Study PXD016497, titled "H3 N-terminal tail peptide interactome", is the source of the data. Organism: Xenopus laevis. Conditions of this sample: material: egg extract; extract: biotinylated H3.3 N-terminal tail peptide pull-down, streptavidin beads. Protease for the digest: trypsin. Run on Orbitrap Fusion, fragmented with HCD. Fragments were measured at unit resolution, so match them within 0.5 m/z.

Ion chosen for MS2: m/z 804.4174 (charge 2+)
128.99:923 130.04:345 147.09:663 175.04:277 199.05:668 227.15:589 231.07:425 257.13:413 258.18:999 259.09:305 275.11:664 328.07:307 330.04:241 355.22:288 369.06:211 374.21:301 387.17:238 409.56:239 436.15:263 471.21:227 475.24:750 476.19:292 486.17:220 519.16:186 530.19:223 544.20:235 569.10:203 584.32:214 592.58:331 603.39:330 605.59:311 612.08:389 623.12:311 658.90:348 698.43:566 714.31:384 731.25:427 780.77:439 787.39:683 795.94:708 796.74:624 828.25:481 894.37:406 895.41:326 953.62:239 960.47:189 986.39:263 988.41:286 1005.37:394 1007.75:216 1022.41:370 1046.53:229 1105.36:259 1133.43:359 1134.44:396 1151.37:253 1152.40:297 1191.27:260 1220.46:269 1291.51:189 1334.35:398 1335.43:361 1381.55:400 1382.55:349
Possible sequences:
* LLTEEQYQQTVQK (near certain)
Molecular formula: C70H114N18O25
Error: -0.0 ppm
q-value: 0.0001
Taxon: Xenopus laevis
Residues the ladder does not order: none
Ion assignments:
128.99 923 y1-H2O
130.04 345 unknown
147.09 663 y1
175.04 277 unknown
199.05 668 a2
227.15 589 b2
231.07 425 unknown
257.13 413 y2-H2O
258.18 999 unknown
259.09 305 unknown
275.11 664 y2
328.07 307 b3
330.04 241 unknown
355.22 288 unknown
369.06 211 unknown
374.21 301 y3
387.17 238 unknown
409.56 239 unknown
436.15 263 unknown
471.21 227 unknown
475.24 750 y4
476.19 292 y4 13C
486.17 220 unknown
519.16 186 unknown
530.19 223 unknown
544.20 235 unknown
569.10 203 unknown
584.32 214 unknown
592.58 331 unknown
603.39 330 y5
605.59 311 unknown
612.08 389 unknown
623.12 311 unknown
658.90 348 unknown
698.43 566 unknown
714.31 384 b6
731.25 427 y6
780.77 439 unknown
787.39 683 unknown
795.94 708 unknown
796.74 624 unknown
828.25 481 unknown
894.37 406 y7
895.41 326 unknown
953.62 239 unknown
960.47 189 unknown
986.39 263 unknown
988.41 286 b8-NH3
1005.37 394 b8
1007.75 216 unknown
1022.41 370 y8
1046.53 229 unknown
1105.36 259 unknown
1133.43 359 b9
1134.44 396 unknown
1151.37 253 y9
1152.40 297 unknown
1191.27 260 unknown
1220.46 269 unknown
1291.51 189 unknown
1334.35 398 unknown
1335.43 361 unknown
1381.55 400 y11
1382.55 349 y11 13C